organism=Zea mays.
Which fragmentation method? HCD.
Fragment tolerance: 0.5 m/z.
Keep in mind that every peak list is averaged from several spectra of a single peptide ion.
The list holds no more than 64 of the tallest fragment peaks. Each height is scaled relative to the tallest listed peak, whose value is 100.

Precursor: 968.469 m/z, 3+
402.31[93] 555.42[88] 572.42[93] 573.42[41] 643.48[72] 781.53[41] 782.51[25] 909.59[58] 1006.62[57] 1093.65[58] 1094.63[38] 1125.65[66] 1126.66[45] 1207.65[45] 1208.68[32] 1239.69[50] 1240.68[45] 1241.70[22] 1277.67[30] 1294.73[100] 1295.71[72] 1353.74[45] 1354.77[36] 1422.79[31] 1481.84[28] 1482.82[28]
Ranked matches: {"IWVRPEQSENNQQSNSSEFALGPASK": 0.99}
Calculated mass: 2902.3846 Da; Residues the ladder does not order: I1-R4, P5-E6, S8-E9, S17-F19, L21-G22, P23-K26
Fragment ions:
402.31[93][y(4)] 555.42[88][b(4)] 572.42[93][y(6)] 573.42[41][y(6) isotope] 643.48[72][y(7)] 781.53[41][b(6)] 782.51[25][b(6) isotope] 909.59[58][b(7)] 1006.62[57][y(10)] 1093.65[58][y(11)] 1094.63[38][y(11) isotope] 1125.65[66][b(9)] 1126.66[45][unknown] 1207.65[45][y(12)] 1208.68[32][y(12) isotope] 1239.69[50][b(10)] 1240.68[45][b(10) isotope] 1241.70[22][unknown] 1277.67[30][unknown] 1294.73[100][y(13)] 1295.71[72][y(13) isotope] 1353.74[45][b(11)] 1354.77[36][b(11) isotope] 1422.79[31][y(14)] 1481.84[28][b(12)] 1482.82[28][b(12) isotope]